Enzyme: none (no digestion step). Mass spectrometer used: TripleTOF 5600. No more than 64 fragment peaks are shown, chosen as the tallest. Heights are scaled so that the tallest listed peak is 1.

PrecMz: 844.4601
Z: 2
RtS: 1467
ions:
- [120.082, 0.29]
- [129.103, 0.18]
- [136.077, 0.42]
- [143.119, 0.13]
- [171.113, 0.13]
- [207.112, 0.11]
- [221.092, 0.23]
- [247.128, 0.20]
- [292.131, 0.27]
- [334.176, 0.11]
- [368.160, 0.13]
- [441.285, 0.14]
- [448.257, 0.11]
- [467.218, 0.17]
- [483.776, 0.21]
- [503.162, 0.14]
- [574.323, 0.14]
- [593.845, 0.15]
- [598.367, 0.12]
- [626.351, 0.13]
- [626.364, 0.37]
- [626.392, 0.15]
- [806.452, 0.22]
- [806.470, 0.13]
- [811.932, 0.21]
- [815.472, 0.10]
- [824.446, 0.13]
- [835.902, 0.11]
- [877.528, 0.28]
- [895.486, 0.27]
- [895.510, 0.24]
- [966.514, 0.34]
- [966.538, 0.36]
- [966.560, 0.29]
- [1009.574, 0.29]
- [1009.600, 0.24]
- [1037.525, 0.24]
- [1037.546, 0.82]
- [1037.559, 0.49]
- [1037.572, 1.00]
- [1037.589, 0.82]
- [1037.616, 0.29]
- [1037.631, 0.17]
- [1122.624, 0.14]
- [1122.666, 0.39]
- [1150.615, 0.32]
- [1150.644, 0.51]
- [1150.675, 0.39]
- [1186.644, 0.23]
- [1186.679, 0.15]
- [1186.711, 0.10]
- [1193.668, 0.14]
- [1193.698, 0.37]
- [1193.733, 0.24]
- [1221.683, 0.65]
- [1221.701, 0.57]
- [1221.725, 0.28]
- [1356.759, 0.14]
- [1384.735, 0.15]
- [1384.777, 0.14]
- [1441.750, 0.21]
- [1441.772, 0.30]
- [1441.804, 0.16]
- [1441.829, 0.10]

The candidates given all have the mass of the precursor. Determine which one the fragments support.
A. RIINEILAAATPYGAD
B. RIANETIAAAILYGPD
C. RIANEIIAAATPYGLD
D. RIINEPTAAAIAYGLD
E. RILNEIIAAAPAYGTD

It's D: RIINEPTAAAIAYGLD. How many b and y ions does each candidate match? 1 for A, 0 for B, 5 for C, 12 for D and 1 for E.

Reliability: near certain
Ions assigned:
- immonium Y, 136.077
- y2, 247.128
- AYG internal, 292.131
- YGL internal, 334.176
- b8²⁺, 448.257
- y4, 467.218
- b9²⁺, 483.776
- a5, 598.367
- b5, 626.364
- b7-H2O, 806.452
- b8, 895.510
- b9, 966.538
- b10, 1037.572
- a11, 1122.666
- b11, 1150.644
- a12, 1193.698
- b12, 1221.701
- b13, 1384.777
- b14, 1441.772